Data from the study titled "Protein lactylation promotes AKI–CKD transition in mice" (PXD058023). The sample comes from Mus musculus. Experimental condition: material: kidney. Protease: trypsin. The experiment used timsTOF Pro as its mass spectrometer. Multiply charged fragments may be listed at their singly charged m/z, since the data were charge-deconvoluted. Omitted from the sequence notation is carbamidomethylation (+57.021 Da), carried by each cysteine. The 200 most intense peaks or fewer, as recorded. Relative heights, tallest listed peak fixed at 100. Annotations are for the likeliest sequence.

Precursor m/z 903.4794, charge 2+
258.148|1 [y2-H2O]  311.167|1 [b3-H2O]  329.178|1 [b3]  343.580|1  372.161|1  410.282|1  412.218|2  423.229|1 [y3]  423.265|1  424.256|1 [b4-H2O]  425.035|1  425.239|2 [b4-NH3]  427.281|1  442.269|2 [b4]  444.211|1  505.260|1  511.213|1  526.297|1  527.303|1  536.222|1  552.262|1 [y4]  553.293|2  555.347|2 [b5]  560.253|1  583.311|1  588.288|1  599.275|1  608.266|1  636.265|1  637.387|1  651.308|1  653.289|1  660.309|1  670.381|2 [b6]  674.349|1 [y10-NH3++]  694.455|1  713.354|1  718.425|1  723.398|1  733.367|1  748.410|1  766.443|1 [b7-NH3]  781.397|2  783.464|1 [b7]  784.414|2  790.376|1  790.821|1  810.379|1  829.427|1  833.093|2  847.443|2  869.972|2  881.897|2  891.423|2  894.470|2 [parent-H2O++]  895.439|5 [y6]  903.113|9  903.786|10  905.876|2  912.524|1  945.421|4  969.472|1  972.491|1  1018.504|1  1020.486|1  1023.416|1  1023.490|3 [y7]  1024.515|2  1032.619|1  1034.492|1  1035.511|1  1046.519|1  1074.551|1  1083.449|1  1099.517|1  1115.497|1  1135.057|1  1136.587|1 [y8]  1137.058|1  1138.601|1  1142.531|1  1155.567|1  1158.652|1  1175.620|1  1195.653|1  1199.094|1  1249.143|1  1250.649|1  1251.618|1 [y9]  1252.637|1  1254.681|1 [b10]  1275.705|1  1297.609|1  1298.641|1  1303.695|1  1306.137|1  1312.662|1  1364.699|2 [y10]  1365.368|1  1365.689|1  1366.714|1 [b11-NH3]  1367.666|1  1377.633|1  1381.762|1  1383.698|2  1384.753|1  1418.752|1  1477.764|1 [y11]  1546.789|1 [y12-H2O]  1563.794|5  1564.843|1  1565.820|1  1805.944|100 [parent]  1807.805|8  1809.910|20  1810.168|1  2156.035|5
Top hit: IQSLLDIQEK[+86.0368]EFEK (confidence 40%); else none of these (confidence 60%)